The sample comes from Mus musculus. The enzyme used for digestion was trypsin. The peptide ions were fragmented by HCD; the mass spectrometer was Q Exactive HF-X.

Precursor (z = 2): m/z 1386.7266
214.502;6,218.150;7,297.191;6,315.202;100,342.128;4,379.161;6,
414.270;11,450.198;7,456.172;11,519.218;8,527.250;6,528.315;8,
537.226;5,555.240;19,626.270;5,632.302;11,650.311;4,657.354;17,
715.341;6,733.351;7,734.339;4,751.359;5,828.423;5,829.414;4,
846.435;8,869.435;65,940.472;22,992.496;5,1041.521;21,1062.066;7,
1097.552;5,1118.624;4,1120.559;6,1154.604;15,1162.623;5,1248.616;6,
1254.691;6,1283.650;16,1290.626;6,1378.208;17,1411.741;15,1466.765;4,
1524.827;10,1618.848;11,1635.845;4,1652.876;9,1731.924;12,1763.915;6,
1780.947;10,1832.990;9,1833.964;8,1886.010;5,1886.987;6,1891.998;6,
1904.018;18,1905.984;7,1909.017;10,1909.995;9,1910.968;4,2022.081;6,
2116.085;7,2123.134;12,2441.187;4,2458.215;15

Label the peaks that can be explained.
mz,ion
218.150,y2
315.202,y3
414.270,y4
528.315,y5
657.354,y6
869.435,y8
940.472,y9
1041.521,y10
1154.604,y11
1283.650,y12
1411.741,y13
1524.827,y14
1652.876,y15
1780.947,y16
1909.017,y17
2022.081,y18
2123.134,y19
1062.066,y19²⁺
1118.624,y20²⁺
379.161,b3
450.198,b4
537.226,b5
650.311,b6
751.359,b7
992.496,b9
1120.559,b10
1248.616,b11
1618.848,b14
1731.924,b15
1832.990,b16
1904.018,b17
2116.085,b19
2458.215,b22
297.191,y3-H2O
1635.845,y15-NH3
1763.915,y16-NH3
1891.998,y17-NH3
519.218,b5-H2O
632.302,b6-H2O
733.351,b7-H2O
734.339,b7-NH3
846.435,b8-H2O
1886.010,b17-H2O
1886.987,b17-NH3
2441.187,b22-NH3
1378.208,precursor-NH3²⁺
342.128,int(PDE)
456.172,int(PDEN)
555.240,int(PDENV)

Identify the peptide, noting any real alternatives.
TYNASITLQQQLKELTAPDENVPAK (prob. 99%)

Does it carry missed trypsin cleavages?
1, namely after K13.

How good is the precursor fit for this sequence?
The theoretical value, m/z 1386.7243, yields a relative error of +1.6 ppm.